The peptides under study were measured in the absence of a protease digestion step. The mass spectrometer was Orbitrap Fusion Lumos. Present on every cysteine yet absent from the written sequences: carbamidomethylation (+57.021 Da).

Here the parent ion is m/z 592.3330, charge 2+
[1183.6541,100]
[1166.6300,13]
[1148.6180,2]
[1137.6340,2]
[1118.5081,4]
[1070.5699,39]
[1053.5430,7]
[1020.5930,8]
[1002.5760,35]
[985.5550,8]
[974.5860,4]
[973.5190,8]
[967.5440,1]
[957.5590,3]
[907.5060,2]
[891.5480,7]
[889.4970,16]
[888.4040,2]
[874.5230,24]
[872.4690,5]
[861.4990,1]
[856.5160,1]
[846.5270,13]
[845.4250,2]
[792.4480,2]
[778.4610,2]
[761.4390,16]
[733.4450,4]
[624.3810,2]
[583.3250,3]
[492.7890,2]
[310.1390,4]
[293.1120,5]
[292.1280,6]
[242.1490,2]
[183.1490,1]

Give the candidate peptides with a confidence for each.
LPKREHLQY 99%

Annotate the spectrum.
a2 183.1490
LQ internal 242.1490
y2-H2O 292.1280
y2-NH3 293.1120
y2 310.1390
b8-H2O++ 492.7890
parent-H2O++ 583.3250
b5 624.3810
a6 733.4450
b6 761.4390
y6 845.4250
a7 846.5270
b7-H2O 856.5160
b7 874.5230
y7 973.5190
a8 974.5860
b8-NH3 985.5550
b8 1002.5760
y8-NH3 1053.5430
y8 1070.5699
parent 1183.6541

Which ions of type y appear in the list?
y2, y6, y7 and y8.

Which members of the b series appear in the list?
b5, b6, b7 and b8.

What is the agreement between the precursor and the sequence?
Error +0.4 ppm vs. calculated m/z 592.3327.